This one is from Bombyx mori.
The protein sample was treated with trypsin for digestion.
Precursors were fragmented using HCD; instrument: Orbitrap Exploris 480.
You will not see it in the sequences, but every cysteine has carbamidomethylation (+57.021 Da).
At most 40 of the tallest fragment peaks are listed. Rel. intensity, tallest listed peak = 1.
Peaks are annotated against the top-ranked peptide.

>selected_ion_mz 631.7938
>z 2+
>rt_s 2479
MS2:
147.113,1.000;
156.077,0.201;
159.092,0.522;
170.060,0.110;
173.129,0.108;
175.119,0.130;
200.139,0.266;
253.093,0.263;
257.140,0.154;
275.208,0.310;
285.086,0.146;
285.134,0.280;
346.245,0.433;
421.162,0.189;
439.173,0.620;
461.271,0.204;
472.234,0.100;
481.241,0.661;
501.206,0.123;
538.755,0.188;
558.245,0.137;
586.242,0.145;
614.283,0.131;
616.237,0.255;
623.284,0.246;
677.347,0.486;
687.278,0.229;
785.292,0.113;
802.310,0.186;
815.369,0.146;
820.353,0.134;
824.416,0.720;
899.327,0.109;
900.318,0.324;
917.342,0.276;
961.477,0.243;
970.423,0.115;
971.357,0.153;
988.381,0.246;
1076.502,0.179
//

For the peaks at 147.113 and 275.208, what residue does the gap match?
The two peaks differ by 128.095; this matches lysine (K), residue mass 128.095.

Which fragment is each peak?
- y1, 147.113
- imm W, 159.092
- internal-AK, 200.139
- internal-DH, 253.093
- internal-HF-CO, 257.140
- y2, 275.208
- internal-HF, 285.134
- y3, 346.245
- b3-H2O, 421.162
- b3, 439.173
- y4, 461.271
- y8-H2O++, 472.234
- y8++, 481.241
- internal-DHFT, 501.206
- y9++, 538.755
- a4, 558.245
- b4, 586.242
- prec-NH3++, 623.284
- y6, 677.347
- b6, 802.310
- y7, 824.416
- b7-H2O, 899.327
- b7, 917.342
- y8, 961.477
- b8, 988.381
- y9, 1076.502

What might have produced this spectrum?
WDHFTDDAKK
How sure: confident

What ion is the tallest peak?
m/z 147.113 is assigned as y1, that is, the last residue (K), charge 1+.

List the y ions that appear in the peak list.
y1, y2, y3, y4, y6, y7, y8 and y9.